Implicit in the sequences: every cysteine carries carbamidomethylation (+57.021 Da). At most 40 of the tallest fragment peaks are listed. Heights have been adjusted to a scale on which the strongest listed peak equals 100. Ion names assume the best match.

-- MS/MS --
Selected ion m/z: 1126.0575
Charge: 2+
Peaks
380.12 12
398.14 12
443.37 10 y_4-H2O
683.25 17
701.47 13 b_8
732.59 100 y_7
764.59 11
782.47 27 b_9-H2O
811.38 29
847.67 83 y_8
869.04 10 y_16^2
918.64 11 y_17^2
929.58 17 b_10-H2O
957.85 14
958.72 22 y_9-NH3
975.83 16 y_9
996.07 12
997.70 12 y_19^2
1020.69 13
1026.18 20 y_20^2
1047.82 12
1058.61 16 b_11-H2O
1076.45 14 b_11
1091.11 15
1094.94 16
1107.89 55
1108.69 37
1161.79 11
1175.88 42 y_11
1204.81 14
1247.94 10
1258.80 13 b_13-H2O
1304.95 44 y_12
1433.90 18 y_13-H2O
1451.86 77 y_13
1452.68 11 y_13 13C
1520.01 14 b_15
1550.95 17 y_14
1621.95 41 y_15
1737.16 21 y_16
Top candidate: EAGSAVDAVFESIQN[Deamidated]SLAKGEK
Estimated confidence: 98%
Next best: none
Formula: C96H155N25O37
Monoisotopic mass: 2250.1016 Da
Mass error: -0.5 ppm
Cleavages seen: 12 of 21
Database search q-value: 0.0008
From protein: DNA-binding protein HU (hup, Q99U17)
Protein positions: 20-41
Neutral mass: 2250.100 Da

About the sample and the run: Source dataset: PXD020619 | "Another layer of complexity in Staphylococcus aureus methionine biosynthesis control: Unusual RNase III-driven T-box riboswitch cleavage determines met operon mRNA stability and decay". Origin (species): Staphylococcus aureus subsp. aureus str. Newman. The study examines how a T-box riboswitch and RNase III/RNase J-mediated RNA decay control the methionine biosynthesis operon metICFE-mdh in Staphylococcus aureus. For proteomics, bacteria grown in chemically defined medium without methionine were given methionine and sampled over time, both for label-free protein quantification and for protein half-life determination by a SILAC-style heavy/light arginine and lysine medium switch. Experimental condition: strain: Newman; material: cells; medium: chemically defined medium without methionine; treatment: methionine addition after methionine deprivation; dose: 10 mM methionine. Proteins were digested with trypsin. Fragments were measured at unit resolution, so match them within 0.5 m/z.